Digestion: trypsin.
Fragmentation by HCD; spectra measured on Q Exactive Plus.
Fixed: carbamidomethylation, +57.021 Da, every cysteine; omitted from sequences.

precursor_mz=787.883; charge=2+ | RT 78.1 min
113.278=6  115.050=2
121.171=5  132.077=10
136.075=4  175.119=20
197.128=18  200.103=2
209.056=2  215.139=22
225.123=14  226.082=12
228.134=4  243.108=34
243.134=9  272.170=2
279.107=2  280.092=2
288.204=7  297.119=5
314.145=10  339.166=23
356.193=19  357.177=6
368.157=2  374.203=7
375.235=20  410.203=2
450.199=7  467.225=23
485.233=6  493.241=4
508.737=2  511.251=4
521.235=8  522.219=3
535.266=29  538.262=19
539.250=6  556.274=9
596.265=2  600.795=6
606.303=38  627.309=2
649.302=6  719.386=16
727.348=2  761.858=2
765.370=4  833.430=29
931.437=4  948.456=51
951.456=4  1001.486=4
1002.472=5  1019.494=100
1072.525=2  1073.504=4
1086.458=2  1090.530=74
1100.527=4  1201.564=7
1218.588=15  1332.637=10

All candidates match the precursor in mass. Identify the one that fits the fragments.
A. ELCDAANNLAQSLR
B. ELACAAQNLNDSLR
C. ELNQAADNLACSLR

(C)

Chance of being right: 0.99
Peak labels:
175.12: y1
288.20: y2
375.24: y3
535.27: y4
606.30: y5
719.39: y6
833.43: y7
948.46: y8
1019.49: y9
1090.53: y10
1218.59: y11
1332.64: y12
243.13: b2
357.18: b3
485.23: b4
556.27: b5
627.31: b6
931.44: y8-17
1001.49: y9-18
1002.47: y9-17
1072.53: y10-18
1073.50: y10-17
1201.56: y11-17
600.80: y11-18^2
225.12: b2-18
339.17: b3-18
467.23: b4-18
538.26: b5-18
539.25: b5-17
951.46: b9-18
215.14: a2
200.10: internal QA
228.13: internal LN
243.11: internal NQ
314.15: internal NQA
356.19: internal LNQ